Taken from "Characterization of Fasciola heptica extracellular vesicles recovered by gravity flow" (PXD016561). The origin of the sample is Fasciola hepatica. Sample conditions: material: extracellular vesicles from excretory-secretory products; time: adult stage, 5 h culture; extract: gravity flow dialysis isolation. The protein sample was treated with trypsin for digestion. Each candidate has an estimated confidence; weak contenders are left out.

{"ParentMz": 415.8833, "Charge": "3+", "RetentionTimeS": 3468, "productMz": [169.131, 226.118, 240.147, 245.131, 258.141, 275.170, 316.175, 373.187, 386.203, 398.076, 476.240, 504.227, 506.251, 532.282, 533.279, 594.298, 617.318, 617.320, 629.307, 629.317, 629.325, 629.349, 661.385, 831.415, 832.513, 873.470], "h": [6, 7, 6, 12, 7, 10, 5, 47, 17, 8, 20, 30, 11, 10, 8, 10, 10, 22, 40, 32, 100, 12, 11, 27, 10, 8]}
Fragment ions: 226.118 = internal-PQ, 245.131 = b2, 258.141 = y2-NH3, 275.170 = y2, 373.187 = b3, 386.203 = y3-H2O, 504.227 = b4, 532.282 = y4, 617.318 = b5, 629.325 = y5
Peptide call: LMQMIPQEQK [0.99]
PTMs: none
Formula: C53H92N14O16S2
Theoretical neutral mass: 1244.6257 Da
Error: +1.9 ppm
Matched intensity: 52%
Backbone bonds with an ion: 6 of 9
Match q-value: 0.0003
Organism: Fasciola hepatica